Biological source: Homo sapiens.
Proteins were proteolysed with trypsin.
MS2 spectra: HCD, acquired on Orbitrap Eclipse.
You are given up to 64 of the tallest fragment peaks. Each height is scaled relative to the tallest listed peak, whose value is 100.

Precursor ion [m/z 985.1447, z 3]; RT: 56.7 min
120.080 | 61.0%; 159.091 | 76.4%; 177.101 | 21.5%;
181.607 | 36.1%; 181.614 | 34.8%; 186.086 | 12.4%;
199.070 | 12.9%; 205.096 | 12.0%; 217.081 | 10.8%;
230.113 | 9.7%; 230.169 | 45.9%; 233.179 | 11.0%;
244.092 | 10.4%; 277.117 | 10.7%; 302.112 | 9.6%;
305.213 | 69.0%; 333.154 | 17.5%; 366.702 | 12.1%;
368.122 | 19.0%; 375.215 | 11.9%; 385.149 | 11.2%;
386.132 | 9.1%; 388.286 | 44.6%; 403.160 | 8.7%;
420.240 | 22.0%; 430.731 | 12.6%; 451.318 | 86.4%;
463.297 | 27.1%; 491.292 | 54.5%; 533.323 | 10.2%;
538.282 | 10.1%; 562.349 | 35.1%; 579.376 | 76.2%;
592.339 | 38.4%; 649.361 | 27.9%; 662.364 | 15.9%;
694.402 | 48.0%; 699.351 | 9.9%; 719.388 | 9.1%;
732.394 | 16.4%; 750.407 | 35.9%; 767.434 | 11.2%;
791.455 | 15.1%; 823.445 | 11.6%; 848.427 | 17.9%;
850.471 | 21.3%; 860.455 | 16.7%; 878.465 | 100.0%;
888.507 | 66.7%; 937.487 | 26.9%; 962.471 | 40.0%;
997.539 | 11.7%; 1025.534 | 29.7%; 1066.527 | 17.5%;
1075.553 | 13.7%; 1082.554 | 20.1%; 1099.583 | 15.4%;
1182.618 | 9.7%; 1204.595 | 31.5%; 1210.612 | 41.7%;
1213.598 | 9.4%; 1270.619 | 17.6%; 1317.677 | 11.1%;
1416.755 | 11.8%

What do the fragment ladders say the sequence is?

The precursor ion at m/z 985.1447 carries charge 3+, so its neutral mass is 2952.412 Da.

y series, read from the C-terminus, beginning at water plus a proton (19.018):
y1 451.318: +432.300 = K(+304.21)
y2 579.376: +128.058 = Q
y3 694.402: +115.026 = D
y4 823.445: +129.043 = E
y5 937.487: +114.042 = N
y6 1066.527: +129.040 = E
y7 1213.598: +147.071 = F
y8 1270.619: +57.021 = G
Gap between the last y ion and the whole peptide (MH+): 1682.80 = a gap that this step does not resolve

b series, N-terminal residue first, counted from a proton (1.007):
b1 491.292: +490.285 = W with the terminal +304.21
b2 592.339: +101.047 = T
b3 649.361: +57.022 = G
b4 750.407: +101.046 = T
b5 878.465: +128.058 = Q
b6 1025.534: +147.069 = F
b7 1082.554: +57.020 = G
b8 1210.612: +128.058 = Q

b 1210.612 plus y 1270.619 differs from the neutral mass plus two protons by 473.20 = a gap that this step does not resolve

Putting the steps together: [TMTpro]-WTGTQFGQ<473.20>GFENEDQK[TMTpro]. This is not a full sequence.

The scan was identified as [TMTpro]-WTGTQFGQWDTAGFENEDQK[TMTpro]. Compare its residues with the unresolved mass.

- WDTA: calculated 473.191, observed 473.20
The whole peptide comes to 2952.418 Da, against 2952.412 measured.

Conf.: 0.99
Fragment annotation:
878.47 b5
451.32 y1
159.09 Imm-W
579.38 y2
305.21 tag ion
120.08 Imm-F
491.29 b1
694.40 y3
1210.61 b8
592.34 b2
750.41 b4
562.35 y2-NH3
1025.53 b6
649.36 b3
463.30 a1
937.49 y5
177.10 int(FG-CO)
850.47 a5
1082.55 b7
1270.62 y8
333.15 int(QFG)
1066.53 y6
860.46 b5-H2O
732.39 b4-H2O
199.07 int(DT-H2O)
186.09 int(GQ)
205.10 int(FG)
997.54 a6
823.45 y4
385.15 int(WDT-H2O)
217.08 int(DT)
277.12 int(FE)
244.09 int(EN)
230.11 int(TQ)
1182.62 a8
302.11 int(WD)
1213.60 y7
403.16 int(WDT)